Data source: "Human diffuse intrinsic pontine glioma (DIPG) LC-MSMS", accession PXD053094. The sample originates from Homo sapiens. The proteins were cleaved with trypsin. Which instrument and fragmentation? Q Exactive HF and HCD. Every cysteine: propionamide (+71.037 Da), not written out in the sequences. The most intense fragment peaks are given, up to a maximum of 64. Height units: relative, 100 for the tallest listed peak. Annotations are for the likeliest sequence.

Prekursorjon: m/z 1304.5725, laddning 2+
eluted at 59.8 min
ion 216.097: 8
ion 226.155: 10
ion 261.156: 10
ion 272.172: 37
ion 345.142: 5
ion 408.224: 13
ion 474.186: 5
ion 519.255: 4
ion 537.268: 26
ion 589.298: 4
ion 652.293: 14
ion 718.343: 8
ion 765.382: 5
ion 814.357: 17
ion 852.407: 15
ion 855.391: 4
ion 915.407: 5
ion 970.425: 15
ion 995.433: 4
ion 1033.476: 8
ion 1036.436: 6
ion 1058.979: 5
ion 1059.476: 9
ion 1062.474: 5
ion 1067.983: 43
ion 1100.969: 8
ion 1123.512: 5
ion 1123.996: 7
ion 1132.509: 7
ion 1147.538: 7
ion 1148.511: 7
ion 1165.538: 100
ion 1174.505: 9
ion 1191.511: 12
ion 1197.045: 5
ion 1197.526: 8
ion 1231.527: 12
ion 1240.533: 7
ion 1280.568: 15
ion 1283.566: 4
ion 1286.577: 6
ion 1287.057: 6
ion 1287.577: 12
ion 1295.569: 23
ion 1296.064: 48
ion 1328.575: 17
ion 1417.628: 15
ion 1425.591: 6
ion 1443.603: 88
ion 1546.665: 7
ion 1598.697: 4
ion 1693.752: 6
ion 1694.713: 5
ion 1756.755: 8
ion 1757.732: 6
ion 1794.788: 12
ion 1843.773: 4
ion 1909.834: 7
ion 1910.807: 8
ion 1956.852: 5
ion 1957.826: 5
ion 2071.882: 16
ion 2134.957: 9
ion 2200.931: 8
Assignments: 261.156 y2 +NK; 408.224 y3 +F; 537.268 y4 +E; 652.293 y5 +D; 765.382 y6 +I; 852.407 y7 +S; 1165.538 y10 +PSE; 1280.568 y11 +D; 1417.628 y12 +H; 1546.665 y13 +E; 1693.752 y14 +F; 1794.788 y15 +T; 1909.834 y16 +D; 2134.957 y18 +PK; 1067.983 y18²⁺; 1132.509 y19²⁺ +E; 1197.045 y20²⁺ +E; 216.097 b2 +SQ; 345.142 b3 +E; 474.186 b4 +E; 814.357 b7 +PKD; 915.407 b8 +T; 1062.474 b9 +F; 1191.511 b10 +E; 1328.575 b11 +H; 1443.603 b12 +D; 1756.755 b15 +PSE; 1843.773 b16 +S; 1956.852 b17 +I; 2071.882 b18 +D; 1036.436 b18²⁺; 2200.931 b19 +E; 1100.969 b19²⁺; 1174.505 b20²⁺ +F; 1231.527 b21²⁺ +N; 519.255 y4-H2O; 1147.538 y10-H2O; 1148.511 y10-NH3; 1058.979 y18-H2O²⁺; 1059.476 y18-NH3²⁺; 1123.512 y19-H2O²⁺; 1123.996 y19-NH3²⁺; 1425.591 b12-H2O; 970.425 b17-NH3²⁺; 1295.569 prec-H2O²⁺; 1296.064 prec-NH3²⁺; 226.155 internal PK; 589.298 internal PKDTF; 718.343 internal PKDTFE
Possible peptides:
#1 SQEEPKDTFEHDPSESIDEFNK: 0.99
Modified residues: none; Elemental formula: C111H162N28O45; Calculated mass: 2607.1249 Da; Error: +2.1 ppm; Backbone bonds with an ion: 17 of 21; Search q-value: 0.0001; Source protein: Bcl-2-associated transcription factor 1 (BCLAF1, Q9NYF8); Protein positions: 183-204; Organism: Homo sapiens